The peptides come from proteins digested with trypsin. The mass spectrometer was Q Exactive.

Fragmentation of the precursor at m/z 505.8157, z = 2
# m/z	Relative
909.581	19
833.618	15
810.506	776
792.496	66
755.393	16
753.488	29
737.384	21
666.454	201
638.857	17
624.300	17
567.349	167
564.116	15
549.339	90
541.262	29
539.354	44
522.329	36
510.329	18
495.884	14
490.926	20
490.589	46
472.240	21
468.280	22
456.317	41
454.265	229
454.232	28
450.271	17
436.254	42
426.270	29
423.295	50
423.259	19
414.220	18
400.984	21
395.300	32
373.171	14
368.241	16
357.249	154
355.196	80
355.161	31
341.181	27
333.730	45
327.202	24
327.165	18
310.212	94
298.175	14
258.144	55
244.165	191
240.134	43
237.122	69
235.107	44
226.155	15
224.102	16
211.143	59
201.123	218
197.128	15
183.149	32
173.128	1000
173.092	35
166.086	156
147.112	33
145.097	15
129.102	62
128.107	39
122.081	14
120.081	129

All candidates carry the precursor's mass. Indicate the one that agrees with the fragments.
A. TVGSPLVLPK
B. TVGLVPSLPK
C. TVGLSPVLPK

A fits best.

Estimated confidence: near certain
Annotated peaks: [(147.112, "y1"), (244.165, "y2"), (357.249, "y3"), (456.317, "y4"), (666.454, "y6"), (333.730, "y6++"), (753.488, "y7"), (810.506, "y8"), (909.581, "y9"), (201.123, "b2"), (258.144, "b3"), (129.102, "y1-H2O"), (226.155, "y2-H2O"), (368.241, "y7-H2O++"), (792.496, "y8-H2O"), (240.134, "b3-H2O"), (327.165, "b4-H2O"), (173.128, "a2"), (183.149, "int PL-CO"), (211.143, "int PL"), (298.175, "int SPL"), (310.212, "int PLV"), (341.181, "int VGSP"), (355.196, "int GSPL"), (423.295, "int PLVL")]